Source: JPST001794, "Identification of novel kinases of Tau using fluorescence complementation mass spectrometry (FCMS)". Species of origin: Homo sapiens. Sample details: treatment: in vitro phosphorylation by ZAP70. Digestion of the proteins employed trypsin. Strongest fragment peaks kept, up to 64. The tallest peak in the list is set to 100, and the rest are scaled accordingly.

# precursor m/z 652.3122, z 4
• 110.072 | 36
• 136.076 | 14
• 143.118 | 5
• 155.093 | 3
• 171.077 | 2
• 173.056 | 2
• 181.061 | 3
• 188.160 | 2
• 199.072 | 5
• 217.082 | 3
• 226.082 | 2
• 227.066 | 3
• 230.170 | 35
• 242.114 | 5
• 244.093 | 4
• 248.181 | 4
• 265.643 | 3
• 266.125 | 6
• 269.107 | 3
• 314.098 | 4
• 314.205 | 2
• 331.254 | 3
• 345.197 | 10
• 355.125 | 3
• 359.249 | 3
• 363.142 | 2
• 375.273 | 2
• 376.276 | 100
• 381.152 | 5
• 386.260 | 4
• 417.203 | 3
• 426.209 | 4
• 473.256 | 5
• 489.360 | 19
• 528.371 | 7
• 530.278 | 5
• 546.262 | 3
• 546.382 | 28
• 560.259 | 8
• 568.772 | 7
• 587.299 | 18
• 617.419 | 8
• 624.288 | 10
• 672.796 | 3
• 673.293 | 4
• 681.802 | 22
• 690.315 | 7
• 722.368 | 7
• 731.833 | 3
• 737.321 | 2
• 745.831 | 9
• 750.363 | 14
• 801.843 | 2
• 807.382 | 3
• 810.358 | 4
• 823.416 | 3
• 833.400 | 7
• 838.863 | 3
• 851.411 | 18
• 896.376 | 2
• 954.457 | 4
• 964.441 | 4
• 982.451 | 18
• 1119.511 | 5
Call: (tmt)-DQGGYTMHQDQEGDTD(-h2o)AGLK(tmt) [0.45]; alternatively (tmt)-DQGGYTMHQDQEGDT(-h2o)DAGLK(tmt) [0.35]; alternatively (tmt)-DQGGYTMHQDQEGD(-h2o)TDAGLK(tmt) [0.10]
These differ only in where the modification sits.
Protein match: Microtubule-associated protein tau (MAPT, P10636); Position in protein: 25-44; Organism: Homo sapiens; Measured neutral mass: 2605.220 Da
Ions assigned, assuming the first:
y1	376.276
imm. H	110.072
whole tag	230.170
y3	546.382
b10^2	681.802
y2	489.360
b6	851.411
b4	587.299
b7	982.451
b5	750.363
imm. Y	136.076
b1	345.197
b9^2	624.288
b11^2	745.831
y4	617.419
b8^2	560.259
a5	722.368
b6-H2O	833.400
y3-H2O	528.371
int(HQ)	266.125
int(TD(-h2o))	199.072
b8	1119.511
b2	473.256
b3	530.278
int(HQD)	381.152
b12^2	810.358
int(QD)	244.093
b10-NH3^2	673.293
b7-H2O	964.441
a7	954.457
int(DTD(-h2o))	314.098
int(TD(-h2o)-H2O)	181.061
a6	823.416
b10-H2O^2	672.796
b13^2	838.863
int(MH)	269.107
y1-NH3	359.249
int(DT)	217.082
b11-NH3^2	737.321
b14^2	896.376
b12-NH3^2	801.843
int(D(-h2o)AG)	226.082
int(TD(-h2o)-CO)	171.077
int(GD)	173.056